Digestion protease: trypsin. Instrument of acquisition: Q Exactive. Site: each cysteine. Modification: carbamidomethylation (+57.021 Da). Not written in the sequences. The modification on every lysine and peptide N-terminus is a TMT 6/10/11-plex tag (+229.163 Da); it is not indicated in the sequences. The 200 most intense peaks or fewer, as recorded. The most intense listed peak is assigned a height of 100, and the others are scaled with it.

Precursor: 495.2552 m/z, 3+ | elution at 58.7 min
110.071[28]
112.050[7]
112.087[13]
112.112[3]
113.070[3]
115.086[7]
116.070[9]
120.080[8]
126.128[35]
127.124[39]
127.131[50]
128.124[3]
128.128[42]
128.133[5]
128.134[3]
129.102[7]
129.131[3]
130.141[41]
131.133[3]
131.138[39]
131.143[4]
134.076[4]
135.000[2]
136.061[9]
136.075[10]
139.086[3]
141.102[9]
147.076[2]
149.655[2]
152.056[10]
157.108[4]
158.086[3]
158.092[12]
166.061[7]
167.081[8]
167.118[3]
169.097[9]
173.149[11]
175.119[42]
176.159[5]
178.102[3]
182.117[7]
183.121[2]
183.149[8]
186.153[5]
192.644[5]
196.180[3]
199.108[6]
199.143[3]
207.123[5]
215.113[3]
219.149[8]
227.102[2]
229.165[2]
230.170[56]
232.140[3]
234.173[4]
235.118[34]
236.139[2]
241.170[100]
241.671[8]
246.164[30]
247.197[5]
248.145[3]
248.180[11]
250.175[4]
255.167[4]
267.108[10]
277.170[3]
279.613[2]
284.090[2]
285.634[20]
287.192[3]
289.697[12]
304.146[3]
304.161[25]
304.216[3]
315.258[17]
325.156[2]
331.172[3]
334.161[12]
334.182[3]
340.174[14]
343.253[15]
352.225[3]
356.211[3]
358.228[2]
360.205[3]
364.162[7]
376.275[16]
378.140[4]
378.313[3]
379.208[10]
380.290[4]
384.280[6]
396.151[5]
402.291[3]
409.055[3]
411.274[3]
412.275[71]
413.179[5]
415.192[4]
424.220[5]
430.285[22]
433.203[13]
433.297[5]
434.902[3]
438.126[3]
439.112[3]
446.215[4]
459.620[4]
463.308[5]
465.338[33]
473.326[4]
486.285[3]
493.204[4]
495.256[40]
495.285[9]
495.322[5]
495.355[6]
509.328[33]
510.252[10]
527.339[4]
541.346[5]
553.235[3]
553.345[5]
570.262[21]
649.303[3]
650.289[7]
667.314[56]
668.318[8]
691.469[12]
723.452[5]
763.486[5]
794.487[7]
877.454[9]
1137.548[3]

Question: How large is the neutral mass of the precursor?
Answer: Applying (m/z − 1.00728) × 3 yields 1482.744 Da.

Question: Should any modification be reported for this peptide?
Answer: Yes, the following: phosphorylation on S2.

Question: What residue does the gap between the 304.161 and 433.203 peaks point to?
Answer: With a residue mass of 129.043, glutamate (E) matches the gap of 129.042.

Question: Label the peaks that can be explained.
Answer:
175.119	y1 +R
304.161	y2 +E
433.203	y3 +E
570.262	y4 +H
285.634	y4++
667.314	y5 +P
334.161	y5++
877.454	y7 +PL
343.253	b1 +L
510.252	b2 +S(ph)
157.108	y1-H2O
158.092	y1-NH3
415.192	y3-H2O
553.235	y4-NH3
649.303	y5-H2O
650.289	y5-NH3
325.156	y5-H2O++
412.275	b2-H3PO4
509.328	b3-H3PO4
315.258	a1
495.256	precursor+++
364.162	PHE internal
378.140	HEE-H2O internal
396.151	HEE internal
493.204	PHEE internal
110.071	H immonium
112.087	R-NH3 immonium
230.170	intact tag
126.128	reporter ion
127.124	reporter ion
127.131	reporter ion
128.124	reporter ion
128.128	reporter ion
128.133	reporter ion
128.134	reporter ion
129.131	reporter ion
130.141	reporter ion
131.133	reporter ion
131.138	reporter ion
131.143	reporter ion
668.318	y5 isotope

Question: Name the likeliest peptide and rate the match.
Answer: LS(ph)PPLPHEER [almost certain, 99%]

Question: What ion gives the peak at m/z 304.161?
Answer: The ion observed at m/z 304.161 is y2. It represents the last 2 residues (ER), charge 1+.

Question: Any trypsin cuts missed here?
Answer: No missed cleavages.

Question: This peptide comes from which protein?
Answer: Centrosomal protein of 164 kDa (CEP164, Q9UPV0), residues 471 to 480.

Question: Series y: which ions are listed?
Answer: y1, y2, y3, y4, y5 and y7.